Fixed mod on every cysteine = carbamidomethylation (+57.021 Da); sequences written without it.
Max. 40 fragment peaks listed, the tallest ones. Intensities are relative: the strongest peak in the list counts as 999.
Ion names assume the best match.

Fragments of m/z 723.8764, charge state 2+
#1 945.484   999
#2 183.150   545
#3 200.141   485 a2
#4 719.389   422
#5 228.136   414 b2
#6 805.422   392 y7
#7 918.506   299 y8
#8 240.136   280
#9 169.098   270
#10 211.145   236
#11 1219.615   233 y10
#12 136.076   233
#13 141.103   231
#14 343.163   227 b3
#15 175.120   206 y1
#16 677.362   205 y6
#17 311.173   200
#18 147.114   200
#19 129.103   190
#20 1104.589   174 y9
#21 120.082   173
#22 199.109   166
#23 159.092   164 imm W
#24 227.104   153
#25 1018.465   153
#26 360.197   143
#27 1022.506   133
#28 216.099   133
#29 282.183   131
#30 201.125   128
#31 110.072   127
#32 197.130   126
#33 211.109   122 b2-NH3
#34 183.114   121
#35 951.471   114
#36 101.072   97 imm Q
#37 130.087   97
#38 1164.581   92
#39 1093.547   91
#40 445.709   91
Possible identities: {"NLDWLQSNVTTR": "99%"}
PTMs: none; Share of listed intensity explained: 34%; Protein match: SAM complex subunit (SAM50, A0A1D8PKC1); Protein's organism: Candida albicans; Measured neutral mass: 1445.738 Da

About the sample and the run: In terms of species, the sample is from Candida albicans. The sample: material: isolated mitochondria; extract: FASP trypsin digest. Digested with trypsin. MS/MS on LTQ Orbitrap Elite, fragmentation by HCD.